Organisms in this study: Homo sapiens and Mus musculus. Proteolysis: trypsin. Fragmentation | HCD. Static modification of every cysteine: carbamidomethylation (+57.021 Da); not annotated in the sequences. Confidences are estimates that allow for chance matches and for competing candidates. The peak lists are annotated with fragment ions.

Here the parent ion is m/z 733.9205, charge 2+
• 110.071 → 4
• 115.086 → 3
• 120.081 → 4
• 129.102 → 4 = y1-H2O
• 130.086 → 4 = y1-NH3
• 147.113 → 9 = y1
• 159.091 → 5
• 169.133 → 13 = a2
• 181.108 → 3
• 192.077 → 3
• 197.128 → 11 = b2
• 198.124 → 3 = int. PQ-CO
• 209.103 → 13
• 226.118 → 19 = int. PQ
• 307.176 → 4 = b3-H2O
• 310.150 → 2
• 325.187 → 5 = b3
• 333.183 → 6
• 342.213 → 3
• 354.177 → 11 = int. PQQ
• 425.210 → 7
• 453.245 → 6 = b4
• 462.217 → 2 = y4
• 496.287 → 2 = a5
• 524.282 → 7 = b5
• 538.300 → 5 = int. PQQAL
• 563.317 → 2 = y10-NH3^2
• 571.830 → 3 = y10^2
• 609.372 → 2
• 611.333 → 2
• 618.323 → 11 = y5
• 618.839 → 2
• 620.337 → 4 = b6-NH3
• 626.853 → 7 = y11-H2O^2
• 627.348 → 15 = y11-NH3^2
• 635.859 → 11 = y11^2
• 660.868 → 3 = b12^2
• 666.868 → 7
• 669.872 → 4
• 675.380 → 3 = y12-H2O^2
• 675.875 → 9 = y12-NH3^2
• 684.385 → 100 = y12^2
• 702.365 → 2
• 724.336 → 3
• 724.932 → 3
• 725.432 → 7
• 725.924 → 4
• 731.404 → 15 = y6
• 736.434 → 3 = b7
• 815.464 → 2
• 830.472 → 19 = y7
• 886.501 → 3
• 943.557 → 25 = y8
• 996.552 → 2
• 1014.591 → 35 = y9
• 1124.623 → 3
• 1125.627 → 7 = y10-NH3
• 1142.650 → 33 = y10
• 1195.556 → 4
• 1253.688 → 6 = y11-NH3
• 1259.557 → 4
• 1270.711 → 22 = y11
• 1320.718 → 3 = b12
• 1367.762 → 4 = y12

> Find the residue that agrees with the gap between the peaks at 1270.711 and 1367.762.
Subtraction gives 97.051, which matches the residue mass of proline (P) (97.053).

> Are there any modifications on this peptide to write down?
No, there is none to report.

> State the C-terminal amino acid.
It is lysine (K).

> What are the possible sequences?
VPQQALVIREGEK (99%)

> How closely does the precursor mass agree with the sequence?
We calculate m/z 733.9199, so the error is +0.8 ppm.

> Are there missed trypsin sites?
Yes, 1; the enzyme did not cut after R9.